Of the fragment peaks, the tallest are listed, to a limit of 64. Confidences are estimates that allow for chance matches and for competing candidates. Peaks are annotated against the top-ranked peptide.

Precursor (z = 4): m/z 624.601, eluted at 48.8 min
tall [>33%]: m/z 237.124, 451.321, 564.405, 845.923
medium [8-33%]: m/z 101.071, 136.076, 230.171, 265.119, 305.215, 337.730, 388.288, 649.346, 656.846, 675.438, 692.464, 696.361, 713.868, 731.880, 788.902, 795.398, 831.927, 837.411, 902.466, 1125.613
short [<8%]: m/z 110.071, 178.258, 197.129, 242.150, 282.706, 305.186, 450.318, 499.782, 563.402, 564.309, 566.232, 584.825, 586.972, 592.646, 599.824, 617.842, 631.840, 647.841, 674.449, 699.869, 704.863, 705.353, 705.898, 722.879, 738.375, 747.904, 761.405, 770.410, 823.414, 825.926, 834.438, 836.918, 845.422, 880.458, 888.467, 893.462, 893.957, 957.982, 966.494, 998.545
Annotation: {"451.321": "y1", "564.405": "y2", "282.706": "y2^2", "692.464": "y3", "265.119": "b2", "1125.613": "b7", "631.840": "b8^2", "696.361": "b9^2", "731.880": "b10^2", "788.902": "b11^2", "845.923": "b12^2", "902.466": "b13^2", "966.494": "b14^2", "674.449": "y3-18", "675.438": "y3-17", "722.879": "b10-18^2", "836.918": "b12-18^2", "837.411": "b12-17^2", "893.462": "b13-18^2", "893.957": "b13-17^2", "957.982": "b14-17^2", "237.124": "a2", "242.150": "internal-LQ", "101.071": "immonium Q", "110.071": "immonium H", "136.076": "immonium Y", "305.215": "tag ion"}
Shortlist: {"TYEEGLK[TMTpro]HEANNLQLK[TMTpro]": "99%"}
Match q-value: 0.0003
Protein's organism: Mus musculus
Observed mass: 2494.375 Da
Order not fixed by the main ion series: T1-Y2, E3-K7

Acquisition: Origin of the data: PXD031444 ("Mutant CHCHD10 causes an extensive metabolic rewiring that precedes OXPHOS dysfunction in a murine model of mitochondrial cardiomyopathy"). Species sampled: Mus musculus. Proteins were digested with trypsin. MS/MS on Orbitrap Fusion Lumos, fragmentation by HCD.